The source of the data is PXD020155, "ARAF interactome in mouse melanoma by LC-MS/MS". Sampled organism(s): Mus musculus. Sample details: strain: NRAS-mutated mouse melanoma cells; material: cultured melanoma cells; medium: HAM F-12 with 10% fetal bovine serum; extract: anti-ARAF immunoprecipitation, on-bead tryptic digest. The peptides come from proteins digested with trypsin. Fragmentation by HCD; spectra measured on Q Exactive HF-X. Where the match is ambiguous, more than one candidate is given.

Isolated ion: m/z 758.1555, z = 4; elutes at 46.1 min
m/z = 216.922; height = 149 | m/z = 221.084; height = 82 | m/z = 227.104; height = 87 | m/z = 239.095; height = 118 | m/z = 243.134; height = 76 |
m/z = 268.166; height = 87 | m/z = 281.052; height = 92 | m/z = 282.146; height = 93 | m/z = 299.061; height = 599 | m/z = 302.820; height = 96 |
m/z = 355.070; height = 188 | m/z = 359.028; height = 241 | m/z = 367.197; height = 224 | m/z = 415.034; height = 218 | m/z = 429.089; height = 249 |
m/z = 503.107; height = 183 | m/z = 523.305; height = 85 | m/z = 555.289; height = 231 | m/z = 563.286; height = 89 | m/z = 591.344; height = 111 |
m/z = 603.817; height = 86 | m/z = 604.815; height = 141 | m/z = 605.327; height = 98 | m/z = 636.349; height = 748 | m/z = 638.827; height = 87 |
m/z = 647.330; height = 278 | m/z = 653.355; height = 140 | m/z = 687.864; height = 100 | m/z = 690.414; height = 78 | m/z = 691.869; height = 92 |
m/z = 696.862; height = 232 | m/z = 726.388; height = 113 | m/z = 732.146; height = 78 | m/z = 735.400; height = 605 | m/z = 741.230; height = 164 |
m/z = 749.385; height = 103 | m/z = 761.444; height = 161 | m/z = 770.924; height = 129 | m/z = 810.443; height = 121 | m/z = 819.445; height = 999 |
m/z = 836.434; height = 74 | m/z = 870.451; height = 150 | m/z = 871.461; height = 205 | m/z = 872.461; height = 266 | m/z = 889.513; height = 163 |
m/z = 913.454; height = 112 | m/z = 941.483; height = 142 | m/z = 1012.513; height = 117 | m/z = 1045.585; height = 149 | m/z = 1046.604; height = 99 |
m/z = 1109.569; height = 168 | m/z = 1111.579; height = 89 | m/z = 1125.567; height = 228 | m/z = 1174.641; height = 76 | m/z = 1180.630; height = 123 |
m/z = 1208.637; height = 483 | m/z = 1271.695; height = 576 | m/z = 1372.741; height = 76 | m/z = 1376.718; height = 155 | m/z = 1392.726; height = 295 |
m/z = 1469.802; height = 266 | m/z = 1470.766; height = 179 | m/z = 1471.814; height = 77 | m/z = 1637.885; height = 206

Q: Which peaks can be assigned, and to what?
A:
591.344: y5+
690.414: y6+
761.444: y7+
889.513: y8+
1045.585: y10+
523.305: y10++
1174.641: y11+
1271.695: y12+
636.349: y12++
1372.741: y13+
1469.802: y14+
735.400: y14++
770.924: y15++
1637.885: y16+
819.445: y16++
282.146: b3+
1125.567: b11+
563.286: b11++
647.330: b13++
1392.726: b14+
696.862: b14++
726.388: y14-H2O++
810.443: y16-H2O++
638.827: b13-NH3++
687.864: b14-H2O++
871.461: b18-NH3++
1012.513: b21-H2O++
227.104: int PE
268.166: int PAV
367.197: int PAPT

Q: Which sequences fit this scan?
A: SPPVSVNRNSSPAVPAPTPEGVQAVNTTKK [99%]